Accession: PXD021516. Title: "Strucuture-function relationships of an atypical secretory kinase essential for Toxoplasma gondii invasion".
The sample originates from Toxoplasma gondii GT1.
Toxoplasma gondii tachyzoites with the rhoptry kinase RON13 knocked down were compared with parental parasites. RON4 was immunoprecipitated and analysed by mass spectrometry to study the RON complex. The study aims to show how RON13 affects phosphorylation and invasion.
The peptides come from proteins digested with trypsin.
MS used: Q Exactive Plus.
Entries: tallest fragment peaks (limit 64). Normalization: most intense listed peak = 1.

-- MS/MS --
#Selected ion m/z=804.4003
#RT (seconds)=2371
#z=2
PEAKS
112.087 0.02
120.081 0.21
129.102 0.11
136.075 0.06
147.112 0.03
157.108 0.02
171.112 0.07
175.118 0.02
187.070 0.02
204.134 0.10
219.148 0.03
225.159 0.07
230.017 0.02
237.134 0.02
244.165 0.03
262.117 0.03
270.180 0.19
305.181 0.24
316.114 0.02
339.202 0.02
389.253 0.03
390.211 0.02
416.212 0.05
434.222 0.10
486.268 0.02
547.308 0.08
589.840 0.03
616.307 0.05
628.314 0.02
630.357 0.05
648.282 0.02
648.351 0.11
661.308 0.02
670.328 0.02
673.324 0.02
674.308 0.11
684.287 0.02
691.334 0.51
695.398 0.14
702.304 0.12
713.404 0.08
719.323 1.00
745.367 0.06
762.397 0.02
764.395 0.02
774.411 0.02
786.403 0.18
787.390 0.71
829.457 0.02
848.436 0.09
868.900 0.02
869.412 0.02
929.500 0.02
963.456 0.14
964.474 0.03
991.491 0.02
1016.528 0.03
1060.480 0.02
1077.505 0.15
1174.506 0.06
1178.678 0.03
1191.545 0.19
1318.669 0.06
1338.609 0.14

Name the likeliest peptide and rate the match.
1) LGVFNNDEATLETGK - very strong

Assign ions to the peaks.
147.112 y1, 204.134 y2, 305.181 y3, 434.222 y4, 547.308 y5, 648.351 y6, 848.436 y8, 963.456 y9, 1077.505 y10, 1191.545 y11, 1338.609 y12, 171.112 b2, 270.180 b3, 129.102 y1-H2O, 416.212 y4-H2O, 1060.480 y10-NH3, 1174.506 y11-NH3, 661.308 y12-NH3^2+, 628.314 b6-NH3, 316.114 internal DEA, 120.081 Imm-F

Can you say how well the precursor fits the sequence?
The theoretical value, m/z 804.3992, yields a relative error of +1.4 ppm.

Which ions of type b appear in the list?
b2 and b3.

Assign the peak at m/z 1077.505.
Peak m/z 1077.505 -> y10: the last 10 residues (NDEATLETGK), charge 1+.

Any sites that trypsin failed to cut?
Missed cleavages: none.